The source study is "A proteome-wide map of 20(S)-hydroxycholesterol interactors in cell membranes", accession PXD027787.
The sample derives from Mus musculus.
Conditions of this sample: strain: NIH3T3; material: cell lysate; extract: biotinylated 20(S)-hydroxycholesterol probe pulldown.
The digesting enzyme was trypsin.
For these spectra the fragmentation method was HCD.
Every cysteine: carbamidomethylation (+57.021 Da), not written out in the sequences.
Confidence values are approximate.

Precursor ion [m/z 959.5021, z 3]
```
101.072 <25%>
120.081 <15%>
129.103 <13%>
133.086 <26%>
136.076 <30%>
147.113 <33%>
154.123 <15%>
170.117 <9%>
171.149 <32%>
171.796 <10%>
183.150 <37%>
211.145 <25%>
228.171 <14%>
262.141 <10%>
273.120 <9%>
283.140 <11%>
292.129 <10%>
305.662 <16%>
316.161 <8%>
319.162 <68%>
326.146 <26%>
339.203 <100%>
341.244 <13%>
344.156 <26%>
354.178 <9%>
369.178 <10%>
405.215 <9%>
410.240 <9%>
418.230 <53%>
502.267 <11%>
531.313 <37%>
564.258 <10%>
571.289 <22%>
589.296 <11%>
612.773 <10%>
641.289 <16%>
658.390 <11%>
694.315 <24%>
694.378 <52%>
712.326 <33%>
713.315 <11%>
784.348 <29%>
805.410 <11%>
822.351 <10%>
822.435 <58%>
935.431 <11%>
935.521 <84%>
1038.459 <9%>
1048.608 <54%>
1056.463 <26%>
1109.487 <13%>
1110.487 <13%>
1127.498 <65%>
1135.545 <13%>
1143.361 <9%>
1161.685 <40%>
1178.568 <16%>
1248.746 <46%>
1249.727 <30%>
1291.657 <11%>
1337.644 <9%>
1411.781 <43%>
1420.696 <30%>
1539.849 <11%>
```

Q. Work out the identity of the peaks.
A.
101.072 → a2
129.103 → y1-H2O
136.076 → immonium Y
147.113 → y1
183.150 → int. PL-CO
211.145 → int. PL
262.141 → y2
273.120 → b4
292.129 → int. QY
316.161 → a5
319.162 → y3
326.146 → b5-H2O
339.203 → int. PLQ
344.156 → b5
369.178 → int. APEA
405.215 → int. LQY
410.240 → int. APLQ
418.230 → y4
502.267 → int. PLQY
531.313 → y5
589.296 → int. PLQYS
641.289 → b8
694.315 → b9-H2O
694.378 → y6
712.326 → b9
805.410 → y7-NH3
822.435 → y7
935.521 → y8
1038.459 → b13-H2O
1048.608 → y9
1056.463 → b13
1109.487 → b14-H2O
1110.487 → b14-H2O isotope
1127.498 → b14
1161.685 → y10
1337.644 → b16
1411.781 → y12
1539.849 → y13

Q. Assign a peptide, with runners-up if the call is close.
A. AGGSAPEAAGSAEAPLQYSLLLQYLVGDK (confidence 90%)

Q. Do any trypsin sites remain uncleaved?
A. Zero.

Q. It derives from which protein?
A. Mitochondrial import inner membrane translocase subunit Tim22 (Timm22, Q9CQ85), residues 8 to 36.